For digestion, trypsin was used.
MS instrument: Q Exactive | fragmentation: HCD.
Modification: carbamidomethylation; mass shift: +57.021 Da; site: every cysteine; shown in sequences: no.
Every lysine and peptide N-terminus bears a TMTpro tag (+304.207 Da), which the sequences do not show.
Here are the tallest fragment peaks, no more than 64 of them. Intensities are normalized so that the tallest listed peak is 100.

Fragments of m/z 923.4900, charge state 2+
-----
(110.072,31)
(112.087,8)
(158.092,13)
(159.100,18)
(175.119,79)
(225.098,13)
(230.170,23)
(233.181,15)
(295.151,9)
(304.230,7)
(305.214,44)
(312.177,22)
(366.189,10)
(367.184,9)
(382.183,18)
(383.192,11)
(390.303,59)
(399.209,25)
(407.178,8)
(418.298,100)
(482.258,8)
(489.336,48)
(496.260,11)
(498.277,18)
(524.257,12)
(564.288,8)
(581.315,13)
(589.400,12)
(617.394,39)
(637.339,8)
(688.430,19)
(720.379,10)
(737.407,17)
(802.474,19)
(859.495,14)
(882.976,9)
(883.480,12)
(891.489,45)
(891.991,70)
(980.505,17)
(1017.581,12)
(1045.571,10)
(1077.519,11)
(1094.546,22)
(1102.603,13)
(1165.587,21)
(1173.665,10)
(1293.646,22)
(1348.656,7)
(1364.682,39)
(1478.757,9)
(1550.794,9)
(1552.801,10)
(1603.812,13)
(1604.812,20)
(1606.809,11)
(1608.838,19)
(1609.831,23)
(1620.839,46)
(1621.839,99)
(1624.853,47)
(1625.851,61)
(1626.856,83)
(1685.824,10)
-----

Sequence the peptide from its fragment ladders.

With a charge of 2+, the precursor at m/z 923.4900 amounts to 1844.965 Da as a neutral molecule.

y ladder from the C-terminus, baseline water + proton = 19.018:
y1 175.119: +156.101 = R
y2 312.177: +137.058 = H
y3 399.209: +87.032 = S
y4 498.277: +99.068 = V
Step from the last y ion to MH+: 1347.70 = a gap, left open

b ions: N-terminus first, starting mass one proton (1.007):
b1 418.298: +417.291 = L/I with the terminal +304.21
b2 489.336: +71.038 = A
b3 617.394: +128.058 = Q
b4 688.430: +71.036 = A
b5 802.474: +114.044 = N
b6 859.495: +57.021 = G
b7 1045.571: +186.076 = W
b8 1102.603: +57.032 = G

From b 1102.603, y 498.277 and the neutral mass: 246.10 = possibly M(+15.99) + V (order not shown)

So far the sequence reads LAQANGWG(246.10 Da)VSHR, with masses in place of the unread parts. L = Leu or Ile.

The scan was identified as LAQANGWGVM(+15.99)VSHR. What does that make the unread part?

The gap of 246.10 is VM(+15.99), calculated 246.104.
The whole peptide comes to 1844.964 Da, against 1844.965 measured.

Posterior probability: 0.99
Fragment matches:
ion	m/z
b1+	418.30
y1+	175.12
p-CH4SO++ isotope	891.99
a1+	390.30
b2+	489.34
p-CH4SO++	891.49
tag ion	305.21
b3+	617.39
y13-CH4SO+	1364.68
immonium H	110.07
y3+	399.21
y10-CH4SO+	1094.55
y2+	312.18
y12-CH4SO+	1293.65
y11-CH4SO+	1165.59
b4+	688.43
b5+	802.47
y4+	498.28
y3-NH3+	382.18
y9-CH4SO+	980.51
y7-CH4SO+	737.41
b6+	859.50
y5-CH4SO+	581.32
y1-NH3+	158.09
b8+	1102.60
a3+	589.40
a7+	1017.58
b7+	1045.57
y2-NH3+	295.15
immonium R-NH3	112.09